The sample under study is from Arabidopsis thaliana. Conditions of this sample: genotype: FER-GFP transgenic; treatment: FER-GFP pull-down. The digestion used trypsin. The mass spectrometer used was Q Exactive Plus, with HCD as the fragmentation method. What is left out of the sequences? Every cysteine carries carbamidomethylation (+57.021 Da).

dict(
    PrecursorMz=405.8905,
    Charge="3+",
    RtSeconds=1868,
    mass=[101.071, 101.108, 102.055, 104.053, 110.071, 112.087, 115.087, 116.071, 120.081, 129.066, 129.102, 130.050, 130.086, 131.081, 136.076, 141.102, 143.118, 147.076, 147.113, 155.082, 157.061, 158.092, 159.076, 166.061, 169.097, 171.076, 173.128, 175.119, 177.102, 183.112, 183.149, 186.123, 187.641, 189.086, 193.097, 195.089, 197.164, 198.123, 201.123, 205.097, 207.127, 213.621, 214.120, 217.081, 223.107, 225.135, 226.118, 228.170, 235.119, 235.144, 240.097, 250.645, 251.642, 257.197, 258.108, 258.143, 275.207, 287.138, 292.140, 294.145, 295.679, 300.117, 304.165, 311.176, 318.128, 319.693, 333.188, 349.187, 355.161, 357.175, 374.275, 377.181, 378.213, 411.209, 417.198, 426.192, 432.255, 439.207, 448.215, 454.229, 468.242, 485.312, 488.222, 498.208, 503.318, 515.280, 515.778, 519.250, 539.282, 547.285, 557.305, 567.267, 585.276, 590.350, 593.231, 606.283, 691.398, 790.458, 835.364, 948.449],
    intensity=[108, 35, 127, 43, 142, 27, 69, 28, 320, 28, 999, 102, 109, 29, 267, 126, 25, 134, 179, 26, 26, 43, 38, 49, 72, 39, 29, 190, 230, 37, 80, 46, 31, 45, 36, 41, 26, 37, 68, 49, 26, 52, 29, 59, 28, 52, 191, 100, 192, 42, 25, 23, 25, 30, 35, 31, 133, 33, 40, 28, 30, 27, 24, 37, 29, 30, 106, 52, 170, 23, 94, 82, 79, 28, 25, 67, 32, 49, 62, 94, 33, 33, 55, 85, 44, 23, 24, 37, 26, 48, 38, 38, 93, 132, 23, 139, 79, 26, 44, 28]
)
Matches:
- APQEVTSEVKK | 0.99
Modifications: none
Elemental formula: C52H90N14O19
Calculated monoisotopic mass: 1214.6507 Da
Matched intensity: 32%
Cleavages seen: 8 of 10
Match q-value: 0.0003
What each peak is: 147.113 y1; 275.207 y2; 374.275 y3; 187.641 y3 2+; 503.318 y4; 590.350 y5; 295.679 y5 2+; 691.398 y6; 790.458 y7; 169.097 b2; 129.102 y1-H2O; 130.086 y1-NH3; 257.197 y2-H2O; 485.312 y4-H2O; 515.280 y9-H2O 2+; 515.778 y9-NH3 2+; 141.102 a2; 101.071 imm(Q); 101.108 imm(K); 102.055 imm(E)